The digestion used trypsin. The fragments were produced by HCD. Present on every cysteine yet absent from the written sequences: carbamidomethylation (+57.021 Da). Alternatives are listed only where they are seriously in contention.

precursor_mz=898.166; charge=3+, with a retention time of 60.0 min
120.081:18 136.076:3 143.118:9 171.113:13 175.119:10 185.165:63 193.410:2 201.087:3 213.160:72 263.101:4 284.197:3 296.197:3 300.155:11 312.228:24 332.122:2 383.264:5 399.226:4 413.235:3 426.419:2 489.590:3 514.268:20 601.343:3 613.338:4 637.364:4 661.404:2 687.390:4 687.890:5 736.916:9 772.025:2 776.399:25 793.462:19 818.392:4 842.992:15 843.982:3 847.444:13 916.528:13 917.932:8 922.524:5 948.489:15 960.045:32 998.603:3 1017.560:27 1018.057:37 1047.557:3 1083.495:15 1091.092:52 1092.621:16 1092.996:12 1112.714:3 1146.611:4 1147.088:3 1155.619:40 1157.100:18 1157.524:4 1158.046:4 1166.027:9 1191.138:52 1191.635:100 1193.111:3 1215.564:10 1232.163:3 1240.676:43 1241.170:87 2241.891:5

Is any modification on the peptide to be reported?
No.

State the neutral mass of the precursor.
With 1.00728 as the proton mass, (m/z − 1.00728) × 3 = 2691.476 Da.

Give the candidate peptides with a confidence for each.
VIVAEFDSFVLVTAYVPNAGRGLVR
Est. probability: 0.99
Other contenders: none

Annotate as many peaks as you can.
175.119,y1
601.343,y11 2+
687.390,y13 2+
736.916,y14 2+
793.462,y15 2+
842.992,y16 2+
916.528,y17 2+
960.045,y18 2+
1017.560,y19 2+
1091.092,y20 2+
1155.619,y21 2+
1191.138,y22 2+
1240.676,y23 2+
213.160,b2
312.228,b3
383.264,b4
413.235,y8-NH3 2+
922.524,y9-NH3
1146.611,y21-H2O 2+
1232.163,y23-NH3 2+
185.165,a2
143.118,VA-CO internal
171.113,VA internal
201.087,AE internal
263.101,FD internal
284.197,IVA internal
300.155,VAE internal
120.081,immonium F
136.076,immonium Y
687.890,y13 2+ iso1
1018.057,y19 2+ iso1
1191.635,y22 2+ iso1
1241.170,y23 2+ iso1

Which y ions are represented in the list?
y1, y11, y13, y14, y15, y16, y17, y18, y19, y20, y21, y22 and y23.

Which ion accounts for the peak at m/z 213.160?
mz=213.160; ion=b2; description=the first 2 residues (VI), charge 1+